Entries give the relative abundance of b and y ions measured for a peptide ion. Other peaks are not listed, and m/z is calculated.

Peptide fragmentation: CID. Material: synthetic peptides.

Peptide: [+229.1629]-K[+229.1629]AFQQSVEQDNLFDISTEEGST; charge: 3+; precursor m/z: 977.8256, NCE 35
393.162 <23> <y4+>
531.329 <93> <b5++>
574.845 <46> <b6++>
587.428 <23> <b1+>
623.252 <46> <y6+>
624.379 <186> <b7++>
688.901 <116> <b8++>
710.284 <232> <y7+>
752.930 <209> <b9++>
805.534 <23> <b3+>
810.443 <93> <b10++>
823.368 <46> <y8+>
867.465 <93> <b11++>
924.007 <418> <b12++>
938.395 <209> <y9+>
997.541 <372> <b13++>
1055.054 <209> <b14++>
1085.463 <116> <y10+>
1111.597 <999> <b15++>
1155.113 <395> <b16++>
1198.547 <23> <y11+>
1205.636 <163> <b17++>
1270.158 <395> <b18++>
1312.590 <23> <y12+>
1334.679 <209> <b19++>
1363.190 <232> <b20++>
1427.617 <23> <y13+>
1684.718 <46> <y15+>

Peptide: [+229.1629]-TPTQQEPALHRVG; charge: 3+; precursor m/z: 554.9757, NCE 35
234.638 <40> <y4++>
291.180 <30> <y5++>
326.698 <10> <y6++>
331.209 <170> <y3+>
375.224 <729> <y7++>
428.271 <10> <b2+>
439.746 <110> <y8++>
468.268 <260> <y4+>
503.775 <40> <y9++>
529.318 <250> <b3+>
581.352 <160> <y5+>
652.389 <110> <y6+>
657.377 <340> <b4+>
666.859 <140> <b10++>
744.910 <20> <b11++>
749.442 <999> <y7+>
785.435 <150> <b5+>
878.484 <90> <y8+>
914.478 <350> <b6+>
1006.543 <30> <y9+>
1082.568 <20> <b8+>
1195.652 <20> <b9+>

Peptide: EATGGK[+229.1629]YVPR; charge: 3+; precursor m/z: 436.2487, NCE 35
136.589 <50> <y2++>
175.119 <50> <y1+>
201.087 <20> <b2+>
267.655 <30> <y4++>
272.172 <999> <y2+>
302.135 <40> <b3+>
359.156 <20> <b4+>
371.240 <210> <y3+>
387.221 <30> <b6++>
416.178 <70> <b5+>
446.284 <100> <y5++>
468.753 <10> <b7++>
474.795 <160> <y6++>
503.306 <100> <y7++>
518.287 <30> <b8++>
534.303 <220> <y4+>
553.830 <120> <y8++>
566.814 <20> <b9++>

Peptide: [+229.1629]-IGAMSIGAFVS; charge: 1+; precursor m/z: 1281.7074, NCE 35
400.276 <40> <b2+>
471.313 <90> <b3+>
602.353 <160> <b4+>
689.385 <270> <b5+>
802.469 <280> <b6+>
859.491 <310> <b7+>
930.528 <559> <b8+>
1077.596 <879> <b9+>
1176.665 <999> <b10+>

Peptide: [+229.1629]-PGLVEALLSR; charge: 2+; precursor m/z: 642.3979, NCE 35
262.151 <40> <y2+>
375.235 <60> <y3+>
384.244 <200> <b2+>
488.319 <70> <y4+>
497.328 <500> <b3+>
559.356 <999> <y5+>
596.397 <400> <b4+>
688.399 <310> <y6+>
725.440 <979> <b5+>
787.467 <500> <y7+>
796.477 <699> <b6+>
900.551 <130> <y8+>
909.561 <829> <b7+>
957.573 <250> <y9+>
1022.645 <370> <b8+>
1109.677 <330> <b9+>

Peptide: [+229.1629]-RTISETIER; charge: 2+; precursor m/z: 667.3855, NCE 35
304.162 <39> <y2+>
344.221 <311> <b4++>
386.271 <182> <b1+>
408.742 <65> <b5++>
417.246 <39> <y3+>
459.266 <143> <b6++>
474.753 <39> <y8++>
487.319 <26> <b2+>
515.808 <117> <b7++>
518.293 <623> <y4+>
580.330 <739> <b8++>
600.403 <52> <b3+>
647.336 <169> <y5+>
687.435 <52> <b4+>
734.368 <91> <y6+>
816.478 <480> <b5+>
847.452 <169> <y7+>
917.525 <91> <b6+>
948.500 <597> <y8+>
1030.609 <130> <b7+>
1159.652 <999> <b8+>

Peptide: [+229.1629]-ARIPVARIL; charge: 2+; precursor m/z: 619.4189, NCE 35
245.186 <10> <y2+>
301.207 <20> <b1+>
383.760 <30> <b5++>
401.287 <10> <y3+>
419.279 <20> <b6++>
457.308 <90> <b2+>
469.319 <20> <y8++>
472.324 <20> <y4+>
497.330 <999> <b7++>
553.872 <210> <b8++>
570.393 <30> <b3+>
571.393 <10> <y5+>
668.445 <120> <y6+>
766.514 <20> <b5+>
781.529 <140> <y7+>
837.551 <40> <b6+>

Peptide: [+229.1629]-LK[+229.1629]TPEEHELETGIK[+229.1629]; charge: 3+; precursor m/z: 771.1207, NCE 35
343.254 <40> <b1+>
350.760 <20> <b2++>
376.276 <280> <y1+>
401.284 <30> <b3++>
445.281 <10> <y6++>
489.360 <130> <y2+>
514.331 <130> <b5++>
546.381 <360> <y3+>
578.332 <80> <y8++>
578.853 <260> <b6++>
642.854 <40> <y9++>
647.429 <999> <y4+>
700.512 <80> <b2+>
707.375 <60> <y10++>
711.903 <889> <b8++>
755.901 <160> <y11++>
776.472 <90> <y5+>
801.560 <80> <b3+>
806.425 <40> <y12++>
832.967 <719> <b10++>
883.490 <190> <b11++>
889.556 <430> <y6+>
898.613 <10> <b4+>
912.001 <220> <b12++>
968.543 <260> <b13++>
985.054 <80> <y13++>
1018.598 <200> <y7+>
1027.655 <150> <b5+>
1155.657 <130> <y8+>
1156.698 <150> <b6+>
1284.700 <30> <y9+>
1293.757 <30> <b7+>
1510.795 <30> <y11+>
1611.843 <10> <y12+>

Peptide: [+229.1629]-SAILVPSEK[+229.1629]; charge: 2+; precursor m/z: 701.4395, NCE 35
317.202 <50> <b1+>
376.276 <110> <y1+>
388.239 <160> <b2+>
501.323 <340> <b3+>
505.318 <30> <y2+>
592.350 <30> <y3+>
614.407 <629> <b4+>
689.403 <999> <y4+>
713.476 <639> <b5+>
788.472 <260> <y5+>
897.561 <10> <b7+>
901.556 <260> <y6+>
1014.640 <80> <y7+>
1026.603 <50> <b8+>
1085.677 <60> <y8+>

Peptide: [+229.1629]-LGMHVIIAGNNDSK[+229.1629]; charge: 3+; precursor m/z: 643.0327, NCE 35
334.691 <240> <b4++>
376.276 <90> <y1+>
384.225 <619> <b5++>
403.714 <20> <y5++>
432.225 <10> <y6++>
440.767 <659> <b6++>
463.308 <230> <y2+>
467.743 <80> <y7++>
497.309 <999> <b7++>
524.285 <120> <y8++>
531.316 <60> <b3+>
532.828 <699> <b8++>
561.339 <220> <b9++>
578.335 <170> <y3+>
580.827 <60> <y9++>
618.360 <290> <b10++>
630.361 <20> <y10++>
668.375 <100> <b4+>
675.382 <150> <b11++>
692.378 <140> <y4+>
732.895 <150> <b12++>
767.444 <140> <b5+>
776.411 <90> <b13++>
806.421 <150> <y5+>
863.442 <519> <y6+>
880.528 <90> <b6+>
934.479 <270> <y7+>
993.612 <70> <b7+>
1047.563 <100> <y8+>
1064.649 <20> <b8+>
1121.670 <20> <b9+>
1160.647 <30> <y9+>